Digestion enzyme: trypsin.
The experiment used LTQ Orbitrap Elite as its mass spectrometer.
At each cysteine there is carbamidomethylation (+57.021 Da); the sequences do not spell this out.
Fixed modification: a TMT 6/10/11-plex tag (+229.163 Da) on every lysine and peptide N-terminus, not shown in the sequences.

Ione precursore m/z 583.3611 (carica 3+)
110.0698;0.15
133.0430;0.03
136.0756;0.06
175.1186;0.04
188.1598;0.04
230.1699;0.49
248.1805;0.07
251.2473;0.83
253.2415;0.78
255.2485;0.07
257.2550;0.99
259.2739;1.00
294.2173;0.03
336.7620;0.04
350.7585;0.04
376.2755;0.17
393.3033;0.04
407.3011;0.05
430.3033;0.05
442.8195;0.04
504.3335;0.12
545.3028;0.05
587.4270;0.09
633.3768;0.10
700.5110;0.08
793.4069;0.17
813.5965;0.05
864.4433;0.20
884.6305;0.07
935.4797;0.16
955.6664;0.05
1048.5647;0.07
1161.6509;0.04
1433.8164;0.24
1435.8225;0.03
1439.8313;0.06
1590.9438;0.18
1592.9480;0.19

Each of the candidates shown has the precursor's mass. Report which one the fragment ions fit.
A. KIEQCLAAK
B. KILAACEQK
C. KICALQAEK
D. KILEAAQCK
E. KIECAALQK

B
b and y ions with a match: 7 for A, 17 for B, 7 for C, 10 for D and 8 for E.

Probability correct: 0.99
Identified fragments:
mz,ion
376.2755,y1
504.3335,y2
633.3768,y3
793.4069,y4
864.4433,y5
935.4797,y6
1048.5647,y7
1161.6509,y8
587.4270,b1
294.2173,b1(2+)
700.5110,b2
350.7585,b2(2+)
813.5965,b3
407.3011,b3(2+)
884.6305,b4
442.8195,b4(2+)
955.6664,b5
133.0430,imm. C(cam)
230.1699,whole tag